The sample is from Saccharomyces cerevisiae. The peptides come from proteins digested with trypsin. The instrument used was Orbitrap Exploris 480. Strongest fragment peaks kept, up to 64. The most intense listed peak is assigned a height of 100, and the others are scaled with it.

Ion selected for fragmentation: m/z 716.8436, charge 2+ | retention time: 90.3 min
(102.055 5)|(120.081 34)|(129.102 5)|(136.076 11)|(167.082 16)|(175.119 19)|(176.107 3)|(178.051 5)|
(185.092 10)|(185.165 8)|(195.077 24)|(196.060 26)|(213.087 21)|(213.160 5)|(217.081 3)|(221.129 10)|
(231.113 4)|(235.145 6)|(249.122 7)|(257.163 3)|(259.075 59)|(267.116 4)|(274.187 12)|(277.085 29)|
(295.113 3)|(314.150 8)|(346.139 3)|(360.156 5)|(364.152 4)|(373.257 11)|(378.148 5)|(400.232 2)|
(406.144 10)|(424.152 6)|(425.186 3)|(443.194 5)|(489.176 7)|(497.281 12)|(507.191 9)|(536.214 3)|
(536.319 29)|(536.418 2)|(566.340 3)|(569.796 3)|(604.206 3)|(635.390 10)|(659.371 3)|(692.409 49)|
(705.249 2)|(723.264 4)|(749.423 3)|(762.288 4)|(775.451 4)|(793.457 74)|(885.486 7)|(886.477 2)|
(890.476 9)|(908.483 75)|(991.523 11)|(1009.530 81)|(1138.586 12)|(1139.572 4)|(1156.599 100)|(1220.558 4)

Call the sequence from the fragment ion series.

With m/z 716.8436 and charge 2+, the precursor has a neutral mass of 1431.673 Da.

From a start of water plus a proton (19.018), the y ions read from the C-terminal end:
y1 175.119: +156.101 = R
y2 274.187: +99.068 = V
y3 373.257: +99.070 = V
y4 536.319: +163.062 = Y
y5 635.390: +99.071 = V
y6 692.409: +57.019 = G
y7 793.457: +101.048 = T
y8 908.483: +115.026 = D
y9 1009.530: +101.047 = T
y10 1156.599: +147.069 = F
How far from the last y ion to MH+? 276.08 = a gap (could be E + M(+15.99), in either order)

From the N-terminus, the b series, with one proton (1.007) as its origin:
b2 277.085: +276.078 = a gap (could be E + M(+15.99), in either order)
b3 424.152: +147.067 = F

Together the steps give {276.078}FTDTGVYVVR, with each open stretch written as its mass.

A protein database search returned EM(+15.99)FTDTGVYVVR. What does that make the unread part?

276.078 = EM(+15.99) (calculated 276.078)
Total: 1431.670 Da calculated, 1431.673 Da from the precursor.

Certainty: 0.99
Peak identities:
1156.599  y10+
1009.530  y9+
908.483  y8+
793.457  y7+
259.075  b2-H2O+
692.409  y6+
120.081  immonium F
536.319  y4+
277.085  b2+
213.087  b2-CH4SO+
175.119  y1+
274.187  y2+
1138.586  y10-H2O+
991.523  y9-H2O+
136.076  immonium Y
373.257  y3+
635.390  y5+
406.144  b3-H2O+
221.129  internal-FT-CO
890.476  y8-H2O+
507.191  b4-H2O+
249.122  internal-FT
424.152  b3+
360.156  b3-CH4SO+
102.055  a1+
723.264  b6-H2O+
1139.572  y10-NH3+
267.116  internal-M(+15.99)F-CO
231.113  internal-FT-H2O
364.152  internal-FTD
775.451  y7-H2O+
346.139  internal-FTD-H2O
257.163  y2-NH3+
569.796  y10-H2O++
217.081  internal-TD
295.113  internal-M(+15.99)F